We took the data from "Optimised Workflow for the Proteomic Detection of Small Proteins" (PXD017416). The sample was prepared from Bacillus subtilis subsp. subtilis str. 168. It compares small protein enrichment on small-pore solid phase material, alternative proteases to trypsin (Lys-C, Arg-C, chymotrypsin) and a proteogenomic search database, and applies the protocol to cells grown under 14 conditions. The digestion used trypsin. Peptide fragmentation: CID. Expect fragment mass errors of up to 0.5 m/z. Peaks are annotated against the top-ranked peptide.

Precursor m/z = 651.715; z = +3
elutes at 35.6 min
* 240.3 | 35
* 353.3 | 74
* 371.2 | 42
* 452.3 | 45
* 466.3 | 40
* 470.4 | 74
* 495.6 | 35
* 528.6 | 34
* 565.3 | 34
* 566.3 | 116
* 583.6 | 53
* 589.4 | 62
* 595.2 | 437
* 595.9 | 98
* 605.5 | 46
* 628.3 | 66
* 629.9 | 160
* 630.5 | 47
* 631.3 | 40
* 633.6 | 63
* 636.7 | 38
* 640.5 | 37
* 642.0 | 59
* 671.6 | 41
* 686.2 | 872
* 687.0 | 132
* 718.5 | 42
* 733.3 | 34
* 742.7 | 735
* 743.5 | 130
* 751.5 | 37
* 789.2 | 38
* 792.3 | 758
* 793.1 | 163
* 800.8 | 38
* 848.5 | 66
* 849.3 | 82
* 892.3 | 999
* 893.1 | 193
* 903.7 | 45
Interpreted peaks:
* 605.5 = y6
* 718.5 = y7 +L
* 903.7 = y9 +GK
* 686.2 = y13++
* 742.7 = y14++ +L
* 792.3 = y15++ +V
* 566.3 = y16+++ +L
* 892.3 = y17++ +S
* 595.2 = y17+++
* 470.4 = b5
* 583.6 = b6 +L
* 789.2 = b16++
* 240.3 = b3-H2O
* 353.3 = b4-H2O
Match: AVSLVLPELKGKLNGGAMR
Confidence: 99%
Modifications: none | Calculated mass: 1952.1241 Da | Bond coverage: 9 of 18 | Species: Bacillus subtilis | Observed mass: 1952.123 Da